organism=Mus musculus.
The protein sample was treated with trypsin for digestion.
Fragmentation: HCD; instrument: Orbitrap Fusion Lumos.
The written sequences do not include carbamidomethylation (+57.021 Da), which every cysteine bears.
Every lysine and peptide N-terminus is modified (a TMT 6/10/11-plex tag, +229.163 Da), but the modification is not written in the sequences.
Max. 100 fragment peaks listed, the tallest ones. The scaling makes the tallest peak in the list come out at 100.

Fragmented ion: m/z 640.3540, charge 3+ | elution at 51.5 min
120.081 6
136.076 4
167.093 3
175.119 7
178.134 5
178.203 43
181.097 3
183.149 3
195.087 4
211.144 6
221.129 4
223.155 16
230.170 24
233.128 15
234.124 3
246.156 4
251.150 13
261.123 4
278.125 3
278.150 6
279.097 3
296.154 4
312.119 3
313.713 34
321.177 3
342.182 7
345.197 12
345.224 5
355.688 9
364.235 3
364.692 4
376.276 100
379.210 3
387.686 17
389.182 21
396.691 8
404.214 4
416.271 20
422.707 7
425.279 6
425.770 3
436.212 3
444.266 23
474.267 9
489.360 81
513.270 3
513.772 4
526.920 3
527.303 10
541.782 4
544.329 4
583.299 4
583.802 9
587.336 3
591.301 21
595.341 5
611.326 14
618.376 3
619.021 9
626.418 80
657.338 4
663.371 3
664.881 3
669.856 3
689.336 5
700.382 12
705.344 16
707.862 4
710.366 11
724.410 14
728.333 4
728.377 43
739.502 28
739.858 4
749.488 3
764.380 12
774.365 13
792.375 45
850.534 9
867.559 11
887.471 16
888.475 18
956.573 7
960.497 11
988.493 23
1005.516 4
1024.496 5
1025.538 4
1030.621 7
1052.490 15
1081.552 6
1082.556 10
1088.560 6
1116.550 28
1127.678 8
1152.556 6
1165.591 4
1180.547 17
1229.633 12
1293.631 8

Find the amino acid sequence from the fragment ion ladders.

At charge 3+, a precursor m/z of 640.3540 gives a neutral mass of 1918.040 Da.

y series | from C-terminus | start H2O + H+ (19.018):
y1 376.276: +357.258 = K(+229.16)
y2 489.360: +113.084 = L/I
y3 626.418: +137.058 = H
y4 739.502: +113.084 = L/I
y5 867.559: +128.057 = Q
y6 1030.621: +163.062 = Y
y7 1127.678: +97.057 = P
Taking the last y ion from MH+ leaves 791.37 = residues not identified by this step

b ladder, starting at 1.007 for a proton, read from the N-terminus:
b1 345.197: +344.190 = D with the terminal +229.16
b2 444.266: +99.069 = V
b3 591.301: +147.035 = M(+15.99)
b4 705.344: +114.043 = N
b5 792.375: +87.031 = S
b7 1052.490: +260.115 = a gap that may be L/I + M(+15.99), or P + Y (this step gives no order)
b8 1180.547: +128.057 = Q
b9 1293.631: +113.084 = L/I
Gap between the last b ion and the whole peptide (MH+, less water): 607.41 = residues not identified by this step

The spectrum matches DVM(ox)NSPYQIHIK, whose calculated mass is 1918.039 Da. Telling L from I takes more than these masses.

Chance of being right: 99%
Identified fragments:
376.276 → y1
489.360 → y2
626.418 → y3
313.713 → y3++
739.502 → y4
867.559 → y5
1030.621 → y6
1127.678 → y7
664.881 → y9++
345.197 → b1
444.266 → b2
591.301 → b3
705.344 → b4
792.375 → b5
1052.490 → b7
1180.547 → b8
1293.631 → b9
850.534 → y5-NH3
425.770 → y5-NH3++
527.303 → b3-CH4SO
728.377 → b5-CH4SO
774.365 → b5-H2O
988.493 → b7-CH4SO
1116.550 → b8-CH4SO
1229.633 → b9-CH4SO
416.271 → a2
764.380 → a5
1024.496 → a7
1152.556 → a8
619.021 → p-CH4SO+++
223.155 → int(IH-CO)
233.128 → int(PY-CO)
251.150 → int(IH)
261.123 → int(PY)
364.235 → int(IHI)
379.210 → int(QIH)
389.182 → int(PYQ)
136.076 → immonium Y
230.170 → cleaved tag